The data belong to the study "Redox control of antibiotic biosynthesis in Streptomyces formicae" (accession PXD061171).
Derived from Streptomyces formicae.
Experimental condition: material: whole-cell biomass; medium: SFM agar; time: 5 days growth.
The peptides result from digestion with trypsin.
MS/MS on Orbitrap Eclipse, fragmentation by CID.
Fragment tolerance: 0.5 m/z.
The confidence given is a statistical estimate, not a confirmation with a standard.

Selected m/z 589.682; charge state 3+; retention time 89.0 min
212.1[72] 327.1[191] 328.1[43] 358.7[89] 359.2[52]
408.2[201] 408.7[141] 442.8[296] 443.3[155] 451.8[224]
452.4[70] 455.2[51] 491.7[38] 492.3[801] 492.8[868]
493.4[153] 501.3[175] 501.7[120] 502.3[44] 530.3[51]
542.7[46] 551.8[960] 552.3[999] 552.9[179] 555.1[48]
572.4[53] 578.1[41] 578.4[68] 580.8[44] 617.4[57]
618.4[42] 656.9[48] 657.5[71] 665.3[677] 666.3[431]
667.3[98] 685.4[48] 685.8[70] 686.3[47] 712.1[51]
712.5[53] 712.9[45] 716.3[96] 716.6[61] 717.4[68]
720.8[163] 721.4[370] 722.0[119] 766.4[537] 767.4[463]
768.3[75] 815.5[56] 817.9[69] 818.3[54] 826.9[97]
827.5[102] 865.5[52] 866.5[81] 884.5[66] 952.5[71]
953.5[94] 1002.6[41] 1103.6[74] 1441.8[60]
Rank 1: [+304.2071]-AGLAVVSVTPLGAPNP
Conf.: firm
PTMs: a TMTpro tag on the N-terminus; Theoretical neutral mass: 1766.0263 Da; Backbone bonds with an ion: 10 of 15; Organism: Streptomyces formicae; Observed mass: 1766.024 Da; Residues whose order the peaks leave open: A1-A4, P10-L11, P14-N15
Peak annotations: b9++ at 552.3 | b8-H2O++ at 492.3 | y7+ at 665.3 | y8+ at 766.4 | b13++ at 721.4 | b7++ at 451.8 | b6++ at 408.2 | y3+ at 327.1 | b8++ at 501.3 | b15++ at 826.9 | b5+ at 716.3 | b5++ at 358.7 | y2-H2O+ at 212.1 | y10+ at 952.5 | b7-H2O+ at 884.5 | b4+ at 617.4 | b6+ at 815.5 | y9+ at 865.5 | b13-H2O++ at 712.1 | y5+ at 455.2 | b12++ at 685.4 | b11++ at 656.9